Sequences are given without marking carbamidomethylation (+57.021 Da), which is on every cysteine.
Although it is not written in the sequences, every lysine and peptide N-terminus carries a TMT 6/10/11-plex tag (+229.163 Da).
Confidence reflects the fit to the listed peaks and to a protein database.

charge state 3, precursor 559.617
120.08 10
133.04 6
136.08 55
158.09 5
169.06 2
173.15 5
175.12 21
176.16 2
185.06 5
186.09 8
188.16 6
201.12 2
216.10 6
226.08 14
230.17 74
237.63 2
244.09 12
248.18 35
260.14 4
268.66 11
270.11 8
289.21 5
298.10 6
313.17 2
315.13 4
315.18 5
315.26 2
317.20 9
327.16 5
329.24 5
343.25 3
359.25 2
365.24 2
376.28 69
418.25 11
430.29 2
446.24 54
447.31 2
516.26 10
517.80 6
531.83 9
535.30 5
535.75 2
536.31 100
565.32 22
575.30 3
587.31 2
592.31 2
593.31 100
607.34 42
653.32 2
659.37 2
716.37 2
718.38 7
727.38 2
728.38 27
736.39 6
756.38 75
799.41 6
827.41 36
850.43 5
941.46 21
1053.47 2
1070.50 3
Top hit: SEFYANEACK (very high)
Modifications: only the fixed ones
Formula: C68[13C]8H115N15[15N]2O23S
Calculated mass: 1675.8282 Da
Share of listed intensity explained: 83%
Backbone bonds with an ion: 9 of 9
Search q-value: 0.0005
Neutral mass: 1675.829 Da
Assigned peaks:
mz,ion
376.28,y1
536.31,y2
268.66,y2²⁺
607.34,y3
736.39,y4
850.43,y5
317.20,b1
446.24,b2
593.31,b3
756.38,b4
827.41,b5
941.46,b6
1070.50,b7
359.25,y1-NH3
260.14,y2-NH3²⁺
718.38,y4-H2O
575.30,b3-H2O
1053.47,b7-NH3
289.21,a1
418.25,a2
565.32,a3
728.38,a4
799.41,a5
158.09,internal-AN-CO
186.09,internal-AN
216.10,internal-NE-CO
226.08,internal-NE-H2O
244.09,internal-NE
315.13,internal-ANE
120.08,imm. F
133.04,imm. C(cam)
136.08,imm. Y
230.17,whole tag

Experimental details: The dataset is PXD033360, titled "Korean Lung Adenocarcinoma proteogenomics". The sample derives from Homo sapiens. Conditions of this sample: material: lung tissue; clinical group: never-smoker lung adenocarcinoma without EGFR or ALK alteration; extract: tryptic peptides, high-pH reversed-phase fraction, global proteome; fraction: 7. Digestion was done with trypsin. Acquired on Q Exactive with HCD.